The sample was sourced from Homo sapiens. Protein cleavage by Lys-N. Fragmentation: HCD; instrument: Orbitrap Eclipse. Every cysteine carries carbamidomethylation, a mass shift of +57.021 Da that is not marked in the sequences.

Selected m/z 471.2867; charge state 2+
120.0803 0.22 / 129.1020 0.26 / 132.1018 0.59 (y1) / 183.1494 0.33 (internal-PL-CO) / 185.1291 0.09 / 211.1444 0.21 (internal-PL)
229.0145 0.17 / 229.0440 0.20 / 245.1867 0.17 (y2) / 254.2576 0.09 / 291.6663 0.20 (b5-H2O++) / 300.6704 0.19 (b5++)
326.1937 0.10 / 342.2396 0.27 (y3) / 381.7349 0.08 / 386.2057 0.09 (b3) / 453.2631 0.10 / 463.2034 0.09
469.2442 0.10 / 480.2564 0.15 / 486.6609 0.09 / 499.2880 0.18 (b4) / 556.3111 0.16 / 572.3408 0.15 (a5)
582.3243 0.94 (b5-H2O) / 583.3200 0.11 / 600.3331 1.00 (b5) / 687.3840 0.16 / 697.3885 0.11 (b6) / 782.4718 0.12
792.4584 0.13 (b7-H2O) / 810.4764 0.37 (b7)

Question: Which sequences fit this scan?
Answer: KEQLTPLI
P(correct): 0.99

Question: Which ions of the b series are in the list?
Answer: b3, b4, b5, b6 and b7.

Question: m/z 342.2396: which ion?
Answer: m/z 342.2396 is labelled y3, which refers to the last 3 residues (PLI), charge 1+.